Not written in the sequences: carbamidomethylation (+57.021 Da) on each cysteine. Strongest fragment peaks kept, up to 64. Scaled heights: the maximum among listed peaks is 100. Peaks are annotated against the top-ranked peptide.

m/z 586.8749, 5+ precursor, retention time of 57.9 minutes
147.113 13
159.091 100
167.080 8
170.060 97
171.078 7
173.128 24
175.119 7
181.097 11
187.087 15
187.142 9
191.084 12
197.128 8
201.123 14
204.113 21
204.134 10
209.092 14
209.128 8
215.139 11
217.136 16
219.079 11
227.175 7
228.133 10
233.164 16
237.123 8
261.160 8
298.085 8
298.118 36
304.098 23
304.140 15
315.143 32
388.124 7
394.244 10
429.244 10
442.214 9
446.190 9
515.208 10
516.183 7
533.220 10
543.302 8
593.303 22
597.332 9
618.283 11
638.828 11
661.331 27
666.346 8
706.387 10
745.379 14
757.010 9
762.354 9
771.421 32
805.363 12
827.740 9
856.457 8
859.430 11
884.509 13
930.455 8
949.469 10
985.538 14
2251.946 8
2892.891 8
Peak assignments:
- 159.091: immonium W
- 298.118: b2-NH3
- 771.421: y6
- 315.143: b2
- 985.538: y8
- 147.113: y1
- 884.509: y7
- 204.134: y2
- 429.244: y4
- 515.208: b4-H2O
- 533.220: b4
- 762.354: y19^3+
- 446.190: b3
- 516.183: b4-NH3
Best candidate: WQMSLGTSEDHQHFTCTIWRPQGK
Assignment confidence: 90%
Close rivals: none found
PTMs: only the fixed ones
Calculated monoisotopic mass: 2929.3388 Da
Precursor error: -0.2 ppm
Bonds covered: 10 of 23
Measured neutral mass: 2929.338 Da
Order not shown by the fragments: W1-Q2, G6-C16, W19-R20, P21-Q22

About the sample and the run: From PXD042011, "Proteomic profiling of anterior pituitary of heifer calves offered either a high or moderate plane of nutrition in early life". Sample origin: Bos taurus. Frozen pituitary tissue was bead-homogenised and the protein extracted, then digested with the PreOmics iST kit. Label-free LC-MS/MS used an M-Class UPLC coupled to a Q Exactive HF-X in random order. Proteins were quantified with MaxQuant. Recorded for this sample: material: anterior pituitary; time: 21 weeks of age. Proteins were digested with trypsin. The peptide ions were fragmented by HCD.